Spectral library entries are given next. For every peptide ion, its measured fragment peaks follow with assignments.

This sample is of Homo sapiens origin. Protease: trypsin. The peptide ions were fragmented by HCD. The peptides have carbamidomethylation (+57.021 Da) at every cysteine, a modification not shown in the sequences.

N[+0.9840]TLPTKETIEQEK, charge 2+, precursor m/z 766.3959
{101.071, 19} imm. Q
{102.055, 10} imm. E
{110.072, 6}
{120.081, 20}
{127.087, 5}
{129.066, 5}
{129.102, 18} y1-H2O+
{130.050, 5}
{130.086, 6} y1-NH3+
{136.076, 12}
{137.104, 4}
{137.117, 9}
{141.066, 7}
{147.077, 2}
{147.113, 23} y1+
{152.071, 8}
{155.082, 4}
{155.127, 11}
{158.092, 23}
{171.076, 6}
{171.113, 6}
{175.119, 5}
{177.033, 10}
{183.113, 4}
{185.128, 5}
{186.087, 15}
{189.087, 6} a2+
{199.071, 10} b2-H2O+
{201.124, 7}
{213.160, 4}
{215.140, 4} TL internal
{216.098, 8}
{217.082, 30} b2+
{219.149, 18}
{232.051, 5}
{235.145, 5}
{240.098, 4} EQ-H2O internal
{240.135, 5}
{247.145, 6}
{249.160, 9}
{251.139, 5}
{252.180, 9}
{258.109, 6} EQ internal
{258.146, 5} y2-H2O+
{263.140, 4}
{265.155, 5}
{267.109, 6}
{267.134, 5}
{276.156, 10} y2+
{277.155, 8}
{284.196, 2}
{285.145, 6}
{293.150, 2}
{306.076, 6}
{307.083, 5}
{312.155, 24} b3-H2O+
{327.203, 12} PTK internal
{330.167, 6} b3+
{386.203, 4} y3-H2O+
{387.188, 5} y3-NH3+
{404.215, 8} y3+
{533.258, 6} y4+
{601.817, 100} y10++
{611.309, 4}
{646.342, 4} y5+
{658.360, 19} y11++
{684.365, 4}
{708.883, 31} y12++
{744.388, 3}
{744.885, 4}
{747.389, 8} y6+
{748.380, 7}
{748.877, 8}
{756.887, 2}
{757.390, 17} parent-H2O++
{757.886, 26} parent-NH3++
{783.433, 5}
{785.404, 4} b7+
{799.420, 4}
{854.470, 10}
{876.431, 13} y7+
{897.335, 5}
{946.979, 4}
{993.388, 4}
{999.541, 2} b9+
{1004.533, 8} y8+
{1012.501, 4}
{1026.377, 6}
{1027.366, 3}
{1056.010, 11}
{1063.464, 4}
{1105.574, 6} y9+
{1122.427, 10}
{1124.430, 5}
{1128.573, 5} b10+
{1184.618, 4} y10-H2O+
{1202.627, 49} y10+
{1221.493, 7}
{1253.494, 2}
{1385.679, 5} b12+
Assignment confidence: 99%

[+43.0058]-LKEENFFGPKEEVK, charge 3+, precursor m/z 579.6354
{100.113, 3}
{101.071, 4}
{102.055, 9} imm. E
{104.053, 4}
{110.072, 7}
{114.055, 2}
{115.087, 6}
{120.081, 32} imm. F
{129.102, 100} a1+
{130.050, 3}
{130.087, 12} y1-NH3+
{136.076, 28}
{137.104, 3}
{137.117, 19}
{143.082, 3}
{147.113, 24} y1+
{155.127, 9}
{157.097, 7} b1+
{157.133, 2}
{169.097, 2}
{169.134, 3}
{171.113, 4}
{171.149, 2}
{173.128, 2}
{175.119, 3}
{183.149, 2}
{185.128, 5}
{185.165, 5}
{187.072, 2}
{187.144, 6}
{197.129, 4}
{199.181, 3}
{201.123, 2}
{213.087, 4}
{215.139, 7}
{226.119, 4}
{228.172, 3} y2-H2O+
{230.081, 7}
{234.133, 4}
{235.144, 13}
{241.082, 3}
{242.150, 3}
{242.186, 11}
{246.181, 22} y2+
{252.144, 5}
{263.139, 4} b4-H2O++
{268.166, 3} b2-NH3+
{269.170, 6}
{297.119, 7}
{311.107, 5}
{311.227, 8}
{330.681, 2}
{365.211, 2} y6++
{366.201, 4}
{393.722, 4} y7++
{440.728, 2}
{509.199, 7}
{509.950, 3}
{521.929, 6}
{527.604, 18} y13+++
{559.318, 5}
{559.656, 8}
{564.958, 2}
{565.299, 51}
{573.283, 12}
{573.323, 2}
{573.956, 12} parent-NH3+++
{597.812, 5} y10++
{629.875, 8}
{648.304, 3}
{653.329, 3} y11-H2O++
{660.356, 9}
{662.336, 10} y11++
{668.316, 5}
{674.820, 5}
{679.408, 3}
{687.333, 5}
{709.334, 3}
{717.851, 8} y12-H2O++
{718.349, 9} y12-H2O++ iso1
{724.858, 6}
{726.855, 42} y12++
{729.417, 4} y6+
{731.392, 11}
{736.431, 19}
{740.378, 2}
{746.353, 2} b12++
{765.330, 2}
{770.430, 9}
{774.394, 3}
{778.362, 4}
{786.437, 12} y7+
{790.903, 15} y13++
{804.393, 2} b6+
{817.961, 9}
{849.398, 12}
{883.446, 4}
{894.375, 10}
{933.504, 6} y8+
{942.518, 2}
Assignment confidence: 99%

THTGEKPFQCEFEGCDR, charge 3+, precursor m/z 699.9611
{101.071, 8} imm. Q
{102.055, 5} imm. E
{104.053, 7}
{110.071, 29} imm. H
{119.049, 6}
{120.081, 11} imm. F
{129.066, 2}
{129.102, 87}
{130.086, 7}
{136.075, 100}
{147.113, 11}
{148.075, 5}
{159.076, 6}
{166.061, 13}
{167.092, 15}
{171.112, 5}
{175.118, 27} y1+
{183.112, 3}
{193.096, 6}
{195.087, 26}
{201.123, 3}
{211.118, 11} a2+
{217.133, 10}
{221.091, 12}
{221.102, 6} b2-H2O+
{222.087, 15}
{226.154, 6}
{237.134, 2}
{239.113, 98} b2+
{240.133, 15}
{244.165, 19}
{258.107, 3}
{258.144, 5}
{262.085, 2}
{272.171, 3}
{278.123, 5}
{282.180, 5}
{288.118, 7} TGE internal
{306.158, 2}
{322.151, 4} b3-H2O+
{336.117, 7}
{340.161, 11} b3+
{357.248, 3}
{386.202, 5}
{422.203, 2}
{443.218, 5}
{507.197, 19} y4+
{526.223, 5} b5+
{542.284, 2}
{550.245, 3}
{576.261, 6}
{591.716, 3} y9-H2O++
{593.267, 2}
{627.258, 2}
{636.236, 12} y5+
{642.799, 3}
{649.273, 3}
{658.290, 6} b11++
{660.274, 6}
{660.333, 2}
{660.608, 12}
{666.611, 2}
{690.826, 2}
{691.329, 8}
{693.333, 2}
{693.959, 13} parent-H2O+++
{722.779, 7} y11++
{732.320, 2}
{736.850, 4}
{762.356, 5}
{772.352, 5}
{780.365, 5}
{781.356, 3}
{781.846, 5}
{783.306, 19} y6+
{786.829, 3} y12++
{787.329, 5}
{836.386, 3}
{853.873, 3}
{879.862, 9} y14++
{880.363, 11} y14++ iso1
{881.887, 4}
{882.378, 6}
{886.412, 2}
{912.350, 11} y7+
{921.375, 5} y15-H2O++
{923.383, 6}
{930.386, 30} y15++
{935.417, 5}
{939.897, 8}
{950.398, 3}
{968.405, 12}
{985.472, 3}
{1072.382, 16} y8+
{1098.483, 5}
{1099.476, 9}
{1156.481, 3}
{1157.494, 5}
{1269.572, 3}
{1444.552, 18} y11+
Assignment confidence: 99%